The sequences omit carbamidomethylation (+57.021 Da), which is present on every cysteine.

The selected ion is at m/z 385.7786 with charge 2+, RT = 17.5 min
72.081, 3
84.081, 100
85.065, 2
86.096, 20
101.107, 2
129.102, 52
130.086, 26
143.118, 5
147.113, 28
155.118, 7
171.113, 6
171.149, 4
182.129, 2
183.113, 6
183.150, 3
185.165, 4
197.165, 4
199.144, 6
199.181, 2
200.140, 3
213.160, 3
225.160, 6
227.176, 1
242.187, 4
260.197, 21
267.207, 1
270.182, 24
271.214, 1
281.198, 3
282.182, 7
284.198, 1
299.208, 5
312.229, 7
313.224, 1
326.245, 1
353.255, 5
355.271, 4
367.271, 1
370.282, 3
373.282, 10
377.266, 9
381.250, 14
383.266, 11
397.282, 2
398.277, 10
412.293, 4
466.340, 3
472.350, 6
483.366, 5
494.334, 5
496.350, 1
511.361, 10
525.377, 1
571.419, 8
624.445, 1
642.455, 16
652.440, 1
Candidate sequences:
1. KAVVILK [0.99]
Elemental formula: C37H71N9O8
Monoisotopic mass: 769.5426 Da
Error: +0.1 ppm
Share of listed intensity explained: 92%
Fragment matches:
| m/z | ion |
|---|---|
| 72.081 | imm. V |
| 84.081 | imm. K-NH3 |
| 86.096 | imm. L/I |
| 101.107 | a1 |
| 129.102 | y1-H2O |
| 130.086 | y1-NH3 |
| 143.118 | internal AV-CO |
| 147.113 | y1 |
| 171.113 | internal AV |
| 171.149 | internal VV-CO |
| 182.129 | b2-H2O |
| 183.113 | b2-NH3 |
| 185.165 | internal VI-CO |
| 199.144 | internal VV |
| 199.181 | internal IL-CO |
| 200.140 | b2 |
| 213.160 | internal VI |
| 227.176 | internal IL |
| 242.187 | y2-H2O |
| 260.197 | y2 |
| 270.182 | internal AVV |
| 271.214 | a3 |
| 281.198 | b3-H2O |
| 282.182 | b3-NH3 |
| 299.208 | b3 |
| 312.229 | internal VVI |
| 326.245 | internal VIL |
| 355.271 | y3-H2O |
| 370.282 | a4 |
| 373.282 | y3 |
| 377.266 | parent-NH3++ |
| 381.250 | b4-NH3 |
| 383.266 | internal AVVI |
| 398.277 | b4 |
| 472.350 | y4 |
| 483.366 | a5 |
| 494.334 | b5-NH3 |
| 511.361 | b5 |
| 571.419 | y5 |
| 624.445 | b6 |
| 642.455 | y6 |

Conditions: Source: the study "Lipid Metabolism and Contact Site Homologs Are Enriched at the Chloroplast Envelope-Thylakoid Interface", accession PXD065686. Species of origin: Lathyrus oleraceus. Recorded for this sample: material: chloroplast membrane fraction; extract: sucrose gradient membrane fraction, in-gel tryptic digest. Proteolytic enzyme: trypsin. MS used: Orbitrap Eclipse.